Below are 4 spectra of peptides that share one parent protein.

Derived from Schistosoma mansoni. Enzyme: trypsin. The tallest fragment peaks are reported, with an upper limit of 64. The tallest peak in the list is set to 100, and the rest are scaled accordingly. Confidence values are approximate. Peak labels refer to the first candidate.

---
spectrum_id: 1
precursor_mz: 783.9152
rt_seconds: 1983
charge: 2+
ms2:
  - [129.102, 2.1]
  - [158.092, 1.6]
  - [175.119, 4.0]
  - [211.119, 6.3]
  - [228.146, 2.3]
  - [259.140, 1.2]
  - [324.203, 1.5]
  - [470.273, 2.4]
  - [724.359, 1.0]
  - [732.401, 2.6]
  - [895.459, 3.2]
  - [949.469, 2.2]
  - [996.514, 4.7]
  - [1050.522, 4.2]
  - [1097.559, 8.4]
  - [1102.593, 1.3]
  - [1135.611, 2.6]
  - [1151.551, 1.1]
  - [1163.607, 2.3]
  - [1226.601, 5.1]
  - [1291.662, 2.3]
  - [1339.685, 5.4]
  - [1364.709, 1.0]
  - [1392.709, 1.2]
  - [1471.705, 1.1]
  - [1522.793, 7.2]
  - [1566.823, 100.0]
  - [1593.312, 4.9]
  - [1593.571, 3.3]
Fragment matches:
mz,ion
158.09,y1-NH3
175.12,y1
211.12,b2-NH3
228.15,b2
259.14,y2-NH3
324.20,b3-NH3
470.27,b4
732.40,y6
895.46,y7
949.47,b8
996.51,y8
1050.52,b9
1097.56,y9
1135.61,a10
1163.61,b10
1226.60,y10
1291.66,b11
1339.69,y11
1364.71,a12
1392.71,b12
1566.82,parent
Potential peptides:
- ARLETTYNTLQTR 99%

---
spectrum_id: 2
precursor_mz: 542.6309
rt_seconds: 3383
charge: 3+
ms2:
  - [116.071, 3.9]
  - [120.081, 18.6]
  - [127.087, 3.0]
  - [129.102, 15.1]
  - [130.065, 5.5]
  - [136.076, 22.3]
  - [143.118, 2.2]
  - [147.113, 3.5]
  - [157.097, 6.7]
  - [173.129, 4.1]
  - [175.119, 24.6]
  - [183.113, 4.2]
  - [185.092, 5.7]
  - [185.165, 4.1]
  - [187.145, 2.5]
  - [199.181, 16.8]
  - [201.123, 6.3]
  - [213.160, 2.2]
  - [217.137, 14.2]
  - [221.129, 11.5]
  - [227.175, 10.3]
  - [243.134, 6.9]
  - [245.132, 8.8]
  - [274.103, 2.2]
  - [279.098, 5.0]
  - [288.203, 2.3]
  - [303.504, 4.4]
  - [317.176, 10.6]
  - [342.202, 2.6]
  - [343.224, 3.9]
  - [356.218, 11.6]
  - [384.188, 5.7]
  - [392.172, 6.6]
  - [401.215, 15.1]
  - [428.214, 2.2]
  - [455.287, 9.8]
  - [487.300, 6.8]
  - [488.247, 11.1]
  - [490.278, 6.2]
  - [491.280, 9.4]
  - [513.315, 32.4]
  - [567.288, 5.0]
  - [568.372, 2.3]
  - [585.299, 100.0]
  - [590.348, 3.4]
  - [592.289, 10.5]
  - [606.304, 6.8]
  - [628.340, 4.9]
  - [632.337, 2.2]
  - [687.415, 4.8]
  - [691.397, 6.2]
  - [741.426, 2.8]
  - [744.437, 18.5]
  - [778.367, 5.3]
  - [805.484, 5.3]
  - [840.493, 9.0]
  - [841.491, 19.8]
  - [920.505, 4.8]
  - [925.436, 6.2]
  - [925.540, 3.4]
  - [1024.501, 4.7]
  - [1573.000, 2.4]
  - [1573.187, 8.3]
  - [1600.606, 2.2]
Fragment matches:
mz,ion
175.12,y1
199.18,a2
227.18,b2
274.10,internal SGE
342.20,internal LEV
356.22,b3
384.19,y3-NH3
401.22,y3
455.29,b4
488.25,y4
567.29,y5-H2O
568.37,b5
585.30,y5
Potential peptides:
- LLEVISGESLPSPER 99%
Probably co-isolated: TFNTHVFWSIGC[Carbamidomethyl]R [z=3] - y3 392.17, y5 592.29, y6 778.37, y7 925.44, y8 1024.50

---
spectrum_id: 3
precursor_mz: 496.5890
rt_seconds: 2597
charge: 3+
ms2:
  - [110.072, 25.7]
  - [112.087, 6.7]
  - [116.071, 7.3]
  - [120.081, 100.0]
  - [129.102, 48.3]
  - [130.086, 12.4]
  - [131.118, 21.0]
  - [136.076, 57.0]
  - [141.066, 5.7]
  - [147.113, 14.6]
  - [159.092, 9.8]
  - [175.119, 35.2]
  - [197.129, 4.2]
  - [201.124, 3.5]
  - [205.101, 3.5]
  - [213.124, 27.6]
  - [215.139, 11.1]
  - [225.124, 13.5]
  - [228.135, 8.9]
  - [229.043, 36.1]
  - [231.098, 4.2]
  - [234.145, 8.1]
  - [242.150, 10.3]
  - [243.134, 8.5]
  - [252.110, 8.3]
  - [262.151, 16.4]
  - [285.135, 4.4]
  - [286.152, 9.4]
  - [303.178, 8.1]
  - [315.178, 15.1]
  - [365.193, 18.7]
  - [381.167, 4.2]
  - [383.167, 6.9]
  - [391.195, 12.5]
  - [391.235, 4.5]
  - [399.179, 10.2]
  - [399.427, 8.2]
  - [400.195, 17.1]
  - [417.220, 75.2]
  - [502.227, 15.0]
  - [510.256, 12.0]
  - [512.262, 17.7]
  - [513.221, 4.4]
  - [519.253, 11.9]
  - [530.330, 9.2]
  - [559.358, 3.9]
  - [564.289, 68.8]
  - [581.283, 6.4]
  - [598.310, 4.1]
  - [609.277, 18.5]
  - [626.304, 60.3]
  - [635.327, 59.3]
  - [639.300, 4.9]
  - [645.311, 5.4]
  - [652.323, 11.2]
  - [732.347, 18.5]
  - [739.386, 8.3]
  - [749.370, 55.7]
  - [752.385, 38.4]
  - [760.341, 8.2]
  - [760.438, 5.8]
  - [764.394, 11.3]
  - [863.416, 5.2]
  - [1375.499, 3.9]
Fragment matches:
mz,ion
110.07,imm. H
112.09,imm. R-NH3
120.08,imm. F
175.12,y1
228.14,b2
252.11,internal NH
285.14,internal HF
286.15,y2-NH3
303.18,y2
365.19,b3
399.18,internal NHF
400.20,y3-NH3
417.22,y3
512.26,b4
513.22,internal NHFN
564.29,y4
598.31,a5
609.28,b5-NH3
626.30,b5
635.33,y5
732.35,y6-NH3
739.39,b6
749.37,y6
Potential peptides:
- LNHFNINAFNQR 99%

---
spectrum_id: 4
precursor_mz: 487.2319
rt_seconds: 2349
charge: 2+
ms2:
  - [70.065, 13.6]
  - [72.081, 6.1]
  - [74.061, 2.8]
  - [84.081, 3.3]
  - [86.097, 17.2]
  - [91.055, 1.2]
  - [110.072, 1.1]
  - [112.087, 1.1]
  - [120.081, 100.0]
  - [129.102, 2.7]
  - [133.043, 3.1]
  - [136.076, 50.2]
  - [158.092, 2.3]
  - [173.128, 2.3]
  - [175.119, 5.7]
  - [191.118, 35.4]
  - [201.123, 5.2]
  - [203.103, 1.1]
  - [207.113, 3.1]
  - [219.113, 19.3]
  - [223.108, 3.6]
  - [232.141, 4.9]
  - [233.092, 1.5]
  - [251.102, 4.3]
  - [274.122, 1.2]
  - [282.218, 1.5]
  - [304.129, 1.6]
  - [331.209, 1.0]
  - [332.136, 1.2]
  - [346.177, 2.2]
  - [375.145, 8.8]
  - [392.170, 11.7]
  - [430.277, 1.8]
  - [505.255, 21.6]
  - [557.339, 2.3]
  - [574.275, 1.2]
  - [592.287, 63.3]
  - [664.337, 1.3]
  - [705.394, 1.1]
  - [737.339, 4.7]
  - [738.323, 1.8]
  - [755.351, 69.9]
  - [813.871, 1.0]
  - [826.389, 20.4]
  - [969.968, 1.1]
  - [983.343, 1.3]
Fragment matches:
mz,ion
86.10,imm. L/I
112.09,imm. R-NH3
120.08,imm. F
133.04,imm. C(cam)
136.08,imm. Y
158.09,y1-NH3
173.13,internal SI-CO
175.12,y1
191.12,a2
201.12,internal SI
219.11,b2
223.11,internal YS-CO
232.14,y2
233.09,internal YS-H2O
251.10,internal YS
274.12,internal IC[Carbamidomethyl]
375.15,y3-NH3
392.17,y3
505.26,y4
574.28,y5-H2O
592.29,y5
737.34,y6-H2O
738.32,y6-NH3
755.35,y6
826.39,y7
Potential peptides:
- FAYSIC[Carbamidomethyl]GR 99%

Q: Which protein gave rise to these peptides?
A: Putative alpha-actinin (G4VBW4).

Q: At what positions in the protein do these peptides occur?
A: LLEVISGESLPSPER (67-81), ARLETTYNTLQTR (331-343), LNHFNINAFNQR (463-474), FAYSICGR (896-903).

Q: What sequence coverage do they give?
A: 48/906 residues (5%).